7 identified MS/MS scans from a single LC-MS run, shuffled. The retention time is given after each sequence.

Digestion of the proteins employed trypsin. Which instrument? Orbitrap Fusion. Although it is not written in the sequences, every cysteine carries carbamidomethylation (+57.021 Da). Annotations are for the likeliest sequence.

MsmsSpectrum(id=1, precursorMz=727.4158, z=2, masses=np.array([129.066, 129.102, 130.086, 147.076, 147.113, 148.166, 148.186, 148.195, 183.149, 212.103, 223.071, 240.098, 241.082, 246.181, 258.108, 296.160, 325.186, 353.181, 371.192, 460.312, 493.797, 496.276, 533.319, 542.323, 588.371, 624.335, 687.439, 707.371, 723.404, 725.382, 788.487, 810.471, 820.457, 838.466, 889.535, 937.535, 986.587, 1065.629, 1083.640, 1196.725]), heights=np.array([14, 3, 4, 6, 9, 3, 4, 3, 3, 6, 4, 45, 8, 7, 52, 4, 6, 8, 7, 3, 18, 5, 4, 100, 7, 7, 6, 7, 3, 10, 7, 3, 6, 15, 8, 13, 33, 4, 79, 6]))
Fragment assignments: 129.102 [y1-H2O] | 130.086 [y1-NH3] | 147.113 [y1] | 240.098 [b2-H2O] | 241.082 [b2-NH3] | 246.181 [y2] | 258.108 [b2] | 296.160 [int(PPT)] | 353.181 [b3-H2O] | 371.192 [b3] | 460.312 [y4] | 493.797 [y9++] | 496.276 [int(PPTTV)] | 533.319 [y10-H2O++] | 542.323 [y10++] | 588.371 [y5] | 624.335 [int(PPTTVQ)] | 687.439 [y6] | 788.487 [y7] | 889.535 [y8] | 986.587 [y9] | 1065.629 [y10-H2O] | 1083.640 [y10] | 1196.725 [y11]
Proposed peptides:
  EQLPPTTVQTIVK 99%
Eluted at 35.3 min

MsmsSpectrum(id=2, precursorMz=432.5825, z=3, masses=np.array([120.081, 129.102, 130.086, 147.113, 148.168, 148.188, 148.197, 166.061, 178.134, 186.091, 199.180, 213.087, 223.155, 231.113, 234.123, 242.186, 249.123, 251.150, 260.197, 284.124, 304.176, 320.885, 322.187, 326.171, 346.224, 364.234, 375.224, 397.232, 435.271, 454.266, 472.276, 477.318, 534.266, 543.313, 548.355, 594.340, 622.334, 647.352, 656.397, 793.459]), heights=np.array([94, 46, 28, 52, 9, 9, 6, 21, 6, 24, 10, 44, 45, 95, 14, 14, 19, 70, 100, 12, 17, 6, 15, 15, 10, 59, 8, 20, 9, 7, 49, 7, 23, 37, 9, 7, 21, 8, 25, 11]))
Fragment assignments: 120.081 [F immonium] | 129.102 [y1-H2O] | 130.086 [y1-NH3] | 147.113 [y1] | 213.087 [int(PD)] | 223.155 [int(IH-CO)] | 242.186 [y2-H2O] | 249.123 [a2] | 251.150 [int(IH)] | 260.197 [y2] | 284.124 [int(APD)] | 322.187 [int(HIA)] | 326.171 [int(PDL)] | 364.234 [int(LIH)] | 375.224 [y3] | 397.232 [y7++] | 435.271 [int(IHIA)] | 454.266 [y4-H2O] | 472.276 [y4] | 477.318 [int(LIHI)] | 543.313 [y5] | 622.334 [b5-H2O] | 656.397 [y6] | 793.459 [y7]
Proposed peptides:
  EFLIHIAPDLK 99%
Eluted at 38.5 min

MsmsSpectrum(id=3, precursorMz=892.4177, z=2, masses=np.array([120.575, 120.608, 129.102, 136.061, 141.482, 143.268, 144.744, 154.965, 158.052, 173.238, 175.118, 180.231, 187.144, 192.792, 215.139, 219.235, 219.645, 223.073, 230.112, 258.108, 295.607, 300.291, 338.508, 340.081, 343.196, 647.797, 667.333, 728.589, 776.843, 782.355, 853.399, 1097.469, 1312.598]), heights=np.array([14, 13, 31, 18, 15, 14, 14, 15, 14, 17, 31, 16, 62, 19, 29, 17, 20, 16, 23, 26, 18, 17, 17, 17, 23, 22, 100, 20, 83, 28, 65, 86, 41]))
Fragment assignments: 175.118 [y1] | 187.144 [a2] | 215.139 [b2] | 230.112 [int(QE-CO)] | 258.108 [int(QE)] | 343.196 [b3] | 647.797 [y11-H2O++] | 667.333 [y5] | 776.843 [y13-NH3++] | 782.355 [y6] | 853.399 [y7] | 1097.469 [y9] | 1312.598 [y11]
Proposed peptides:
  TLQESKEDADGFCKR 99%
Eluted at 25.3 min

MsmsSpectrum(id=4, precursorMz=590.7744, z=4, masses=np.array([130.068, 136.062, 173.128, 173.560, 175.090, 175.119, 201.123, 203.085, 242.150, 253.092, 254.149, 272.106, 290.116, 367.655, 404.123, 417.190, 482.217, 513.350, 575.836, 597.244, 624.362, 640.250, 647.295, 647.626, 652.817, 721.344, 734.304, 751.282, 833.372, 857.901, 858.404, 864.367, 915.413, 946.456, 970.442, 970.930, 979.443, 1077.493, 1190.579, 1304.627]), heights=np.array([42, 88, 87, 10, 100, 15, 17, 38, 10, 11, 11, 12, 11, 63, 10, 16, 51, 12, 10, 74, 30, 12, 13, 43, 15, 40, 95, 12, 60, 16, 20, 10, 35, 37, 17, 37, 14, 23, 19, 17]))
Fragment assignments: 173.128 [int(SI-CO)] | 175.090 [a2] | 175.119 [y1] | 201.123 [int(SI)] | 203.085 [b2] | 242.150 [int(IQ)] | 253.092 [int(HD)] | 272.106 [b3-H2O] | 290.116 [b3] | 367.655 [y5++] | 404.123 [int(QDC)] | 417.190 [y6++] | 482.217 [y3] | 597.244 [y4] | 652.817 [y10++] | 721.344 [y11++] | 734.304 [y5] | 833.372 [y6] | 857.901 [y13++] | 858.404 [y13++ iso1] | 915.413 [y14++] | 946.456 [y7] | 970.442 [y15-H2O++] | 970.930 [y15-NH3++] | 979.443 [y15++] | 1077.493 [y8] | 1190.579 [y9] | 1304.627 [y10]
Proposed peptides:
  MASIQDCLHNLMLVHDFCR 99%
Eluted at 41.4 min

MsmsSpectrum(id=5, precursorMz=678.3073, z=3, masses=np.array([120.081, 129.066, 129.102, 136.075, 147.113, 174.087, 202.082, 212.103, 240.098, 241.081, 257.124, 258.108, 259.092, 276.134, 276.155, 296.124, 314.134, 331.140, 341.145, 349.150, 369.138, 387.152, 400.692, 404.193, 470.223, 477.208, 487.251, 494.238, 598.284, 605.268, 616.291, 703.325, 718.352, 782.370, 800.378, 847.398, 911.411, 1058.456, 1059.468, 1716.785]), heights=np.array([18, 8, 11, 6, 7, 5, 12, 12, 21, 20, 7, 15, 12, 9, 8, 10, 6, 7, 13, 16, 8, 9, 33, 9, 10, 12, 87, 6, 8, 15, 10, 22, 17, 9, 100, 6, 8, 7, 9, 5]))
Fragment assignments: 120.081 [F immonium] | 129.102 [y1-H2O] | 147.113 [y1] | 174.087 [a2] | 202.082 [b2] | 212.103 [int(PN)] | 240.098 [int(EQ-H2O)] | 241.081 [int(EE-H2O)] | 257.124 [int(QQ)] | 258.108 [int(EQ)] | 259.092 [int(EE)] | 276.134 [int(FQ)] | 276.155 [y2] | 296.124 [int(EPS-H2O)] | 314.134 [int(EPS)] | 331.140 [b3-H2O] | 341.145 [int(EPN)] | 349.150 [b3] | 369.138 [int(EQE-H2O)] | 387.152 [int(EQE)] | 400.692 [y7++] | 404.193 [int(FQQ)] | 470.223 [y4-NH3] | 477.208 [b4] | 487.251 [y4] | 598.284 [y5-H2O] | 605.268 [b5] | 616.291 [y5] | 703.325 [y6] | 718.352 [b6] | 782.370 [y7-H2O] | 800.378 [y7] | 847.398 [b7] | 911.411 [y8-H2O] | 1058.456 [y9] | 1059.468 [y9 iso1]
Proposed peptides:
  NSFQQLEQEEPSEPNEK 99%
Eluted at 32.4 min

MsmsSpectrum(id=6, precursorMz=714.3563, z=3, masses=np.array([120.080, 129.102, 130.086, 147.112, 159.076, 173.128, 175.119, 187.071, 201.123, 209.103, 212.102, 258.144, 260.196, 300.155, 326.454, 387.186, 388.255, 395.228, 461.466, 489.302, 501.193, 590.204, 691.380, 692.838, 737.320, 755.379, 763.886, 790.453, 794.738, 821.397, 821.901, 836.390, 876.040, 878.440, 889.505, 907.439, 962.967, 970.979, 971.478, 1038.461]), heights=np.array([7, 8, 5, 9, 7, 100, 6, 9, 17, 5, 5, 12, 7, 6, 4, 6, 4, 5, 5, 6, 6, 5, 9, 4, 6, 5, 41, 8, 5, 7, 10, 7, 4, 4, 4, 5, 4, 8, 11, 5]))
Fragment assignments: 129.102 [y1-H2O] | 130.086 [y1-NH3] | 147.112 [y1] | 159.076 [int(GE-CO)] | 173.128 [a2] | 187.071 [int(GE)] | 201.123 [b2] | 212.102 [int(PN)] | 258.144 [b3] | 260.196 [y2] | 300.155 [int(IGE)] | 387.186 [b4] | 388.255 [y3] | 489.302 [y4] | 501.193 [int(PNSSD)] | 691.380 [y6] | 755.379 [y14-NH3++] | 763.886 [y14++] | 790.453 [y7] | 821.397 [y15++] | 821.901 [y15++ iso1] | 889.505 [y8] | 970.979 [y18++] | 971.478 [y18++ iso1]
Proposed peptides:
  SIGELDPNSSDHVVAMTQLK 99%
Eluted at 35.9 min

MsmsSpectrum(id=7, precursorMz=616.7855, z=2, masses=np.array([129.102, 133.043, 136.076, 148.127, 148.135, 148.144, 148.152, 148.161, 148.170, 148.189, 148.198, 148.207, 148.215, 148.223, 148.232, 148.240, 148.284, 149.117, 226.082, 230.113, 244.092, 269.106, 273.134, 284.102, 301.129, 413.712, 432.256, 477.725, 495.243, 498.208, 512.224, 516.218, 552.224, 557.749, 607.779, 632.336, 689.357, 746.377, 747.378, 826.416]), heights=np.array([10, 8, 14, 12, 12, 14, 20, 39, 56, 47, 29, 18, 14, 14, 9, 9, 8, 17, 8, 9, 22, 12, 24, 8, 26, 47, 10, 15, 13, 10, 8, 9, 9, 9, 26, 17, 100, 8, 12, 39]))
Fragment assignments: 136.076 [Y immonium] | 226.082 [b2-H2O] | 244.092 [b2] | 413.712 [y8++] | 432.256 [y4] | 495.243 [y9++] | 607.779 [precursor-H2O++] | 632.336 [y6] | 689.357 [y7] | 826.416 [y8]
Proposed peptides:
  ENYHGAEAVSR 99%
Eluted at 23.6 min